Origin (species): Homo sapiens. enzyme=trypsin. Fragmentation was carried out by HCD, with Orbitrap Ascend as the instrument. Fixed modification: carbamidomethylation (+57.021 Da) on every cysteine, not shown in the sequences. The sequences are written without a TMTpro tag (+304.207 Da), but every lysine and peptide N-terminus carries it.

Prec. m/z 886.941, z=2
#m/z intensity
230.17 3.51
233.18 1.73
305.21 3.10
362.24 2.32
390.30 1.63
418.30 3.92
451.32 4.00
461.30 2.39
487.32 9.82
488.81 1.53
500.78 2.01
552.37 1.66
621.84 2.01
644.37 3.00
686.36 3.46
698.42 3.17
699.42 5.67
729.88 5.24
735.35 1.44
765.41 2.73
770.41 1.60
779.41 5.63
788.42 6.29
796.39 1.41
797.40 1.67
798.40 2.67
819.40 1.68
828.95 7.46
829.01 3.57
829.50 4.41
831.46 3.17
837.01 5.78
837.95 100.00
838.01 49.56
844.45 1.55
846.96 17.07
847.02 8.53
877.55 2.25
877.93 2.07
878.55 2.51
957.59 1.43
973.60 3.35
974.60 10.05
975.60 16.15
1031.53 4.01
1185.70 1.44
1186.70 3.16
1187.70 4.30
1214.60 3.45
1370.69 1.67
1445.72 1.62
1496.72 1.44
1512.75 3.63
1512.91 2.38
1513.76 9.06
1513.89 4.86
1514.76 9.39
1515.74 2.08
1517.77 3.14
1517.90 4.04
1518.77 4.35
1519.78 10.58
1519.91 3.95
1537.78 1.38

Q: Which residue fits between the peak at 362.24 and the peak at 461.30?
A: Observed 99.06, residue mass 99.07, matched to valine (V).

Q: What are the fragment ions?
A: y7+ = 831.46 | y9+ +AE = 1031.53 | b1+ +G = 362.24 | b2+ +V = 461.30 | b11++ = 735.35 | y12-H3PO4+ = 1214.60 | b5-H3PO4+ = 644.37 | b7-H3PO4+ = 844.45 | b8-H3PO4++ = 500.78 | b10-H3PO4++ = 621.84 | b11-H3PO4++ = 686.36 | b12-H3PO4++ = 729.88 | b13-H3PO4++ = 779.41 | b13-H2O++ = 819.40 | precursor-H3PO4++ = 837.95 | precursor-H2O++ = 877.93 | cleaved tag = 305.21

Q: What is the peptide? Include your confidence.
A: GVGGS[+79.9663]AERLEESVV, 0.99

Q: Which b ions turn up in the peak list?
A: b1, b2 and b11.